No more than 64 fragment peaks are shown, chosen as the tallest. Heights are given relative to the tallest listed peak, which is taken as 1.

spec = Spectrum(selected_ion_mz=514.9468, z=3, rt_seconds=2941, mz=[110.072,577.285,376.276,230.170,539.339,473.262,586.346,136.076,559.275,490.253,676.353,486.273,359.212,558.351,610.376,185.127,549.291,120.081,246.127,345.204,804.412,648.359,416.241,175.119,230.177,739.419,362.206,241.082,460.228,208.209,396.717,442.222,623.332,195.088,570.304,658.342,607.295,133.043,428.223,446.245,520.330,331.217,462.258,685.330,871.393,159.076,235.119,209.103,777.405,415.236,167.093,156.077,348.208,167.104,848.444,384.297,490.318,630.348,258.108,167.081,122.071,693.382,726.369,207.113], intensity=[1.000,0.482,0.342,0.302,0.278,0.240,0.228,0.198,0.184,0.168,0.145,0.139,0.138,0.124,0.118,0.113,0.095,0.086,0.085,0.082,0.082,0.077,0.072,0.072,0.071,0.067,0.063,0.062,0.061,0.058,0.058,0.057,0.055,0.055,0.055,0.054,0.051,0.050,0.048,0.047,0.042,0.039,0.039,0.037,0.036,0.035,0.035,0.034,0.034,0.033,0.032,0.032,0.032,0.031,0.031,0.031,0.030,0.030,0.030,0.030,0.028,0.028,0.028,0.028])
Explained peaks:
- 136.08: imm Y
- 230.17: tag ion
- 331.22: a1
- 359.21: b1
- 376.28: y1
- 462.26: a2
- 490.25: b2
- 539.34: y2
- 549.29: a3
- 559.28: b3-18
- 577.29: b3
- 610.38: y3
- 648.36: a4
- 658.34: b4-18
- 676.35: b4
- 739.42: y4
- 804.41: b5
ID: [TMT6plex]-EMSVQEAYK[TMT6plex]
Assignment confidence: very strong, 99%
Also possible: n/a
Modifications: a TMT 6/10/11-plex tag on the N-terminus and a TMT 6/10/11-plex tag on K9
Elemental formula: C62[13C]8H113N13[15N]2O21S
Error: +1.3 ppm
Matched intensity: 43%
Cleavages seen: 8 of 8
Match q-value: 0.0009
Protein: Desmoplakin (DSP, P15924)
Order not fixed by the main ion series: none

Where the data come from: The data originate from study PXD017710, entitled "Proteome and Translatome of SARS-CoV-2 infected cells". The sample was sourced from Homo sapiens. Sample conditions: run type: fraction series; material: cells; fraction: 3. Protease used: trypsin. These are HCD spectra acquired on Q Exactive HF.